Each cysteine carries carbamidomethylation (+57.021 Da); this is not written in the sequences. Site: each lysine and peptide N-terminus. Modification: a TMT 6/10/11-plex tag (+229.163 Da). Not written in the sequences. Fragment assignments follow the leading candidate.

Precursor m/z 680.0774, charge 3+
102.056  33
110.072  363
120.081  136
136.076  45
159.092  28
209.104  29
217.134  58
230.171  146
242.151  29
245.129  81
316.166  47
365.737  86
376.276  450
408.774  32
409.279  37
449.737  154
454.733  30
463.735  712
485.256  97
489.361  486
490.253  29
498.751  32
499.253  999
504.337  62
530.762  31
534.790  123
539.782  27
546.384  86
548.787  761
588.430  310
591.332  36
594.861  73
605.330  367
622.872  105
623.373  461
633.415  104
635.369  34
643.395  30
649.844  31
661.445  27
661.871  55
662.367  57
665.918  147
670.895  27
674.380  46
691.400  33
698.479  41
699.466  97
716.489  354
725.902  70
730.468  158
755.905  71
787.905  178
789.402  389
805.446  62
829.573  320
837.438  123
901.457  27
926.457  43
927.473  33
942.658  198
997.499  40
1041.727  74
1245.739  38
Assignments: y(1)+ = 376.276; y(2)+ = 489.361; y(3)+ = 588.430; y(4)+ = 716.489; y(5)+ = 829.573; y(6)+ = 942.658; y(7)+ = 1041.727; b(4)+ = 674.380; b(5)+ = 789.402; b(6)+ = 926.457; b(6)++ = 463.735; b(7)+ = 997.499; b(7)++ = 499.253; b(8)++ = 548.787; b(9)++ = 605.330; b(10)++ = 661.871; b(11)++ = 725.902; y(4)-H2O+ = 698.479; y(4)-NH3+ = 699.466; y(11)-H2O++ = 730.468; b(6)-H2O++ = 454.733; b(7)-H2O++ = 490.253; b(8)-H2O++ = 539.782; int HA = 209.104; int LQ = 242.151; immonium E = 102.056; immonium H = 110.072; cleaved tag = 230.171; b(10)++ 13C = 662.367
Best candidate: AEMLDHAVLLQVIK
Match probability: 99%
Mods: only the fixed ones
Formula: C87[13C]8H162N20[15N]2O24S
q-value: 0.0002
Protein: Solute carrier family 38 member 10 (Slc38a10, E9PT23)
Organism: Rattus norvegicus
Measured neutral mass: 2037.210 Da

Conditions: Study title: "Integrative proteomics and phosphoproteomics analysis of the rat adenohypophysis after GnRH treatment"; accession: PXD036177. The origin of the sample is Rattus norvegicus. Conditions of this sample: material: adenohypophysis; multiplexed conditions: negative control and GnRH (gonadorelin) treated. Protein digestion was performed with trypsin. Instrument: Q Exactive HF (fragmentation by HCD).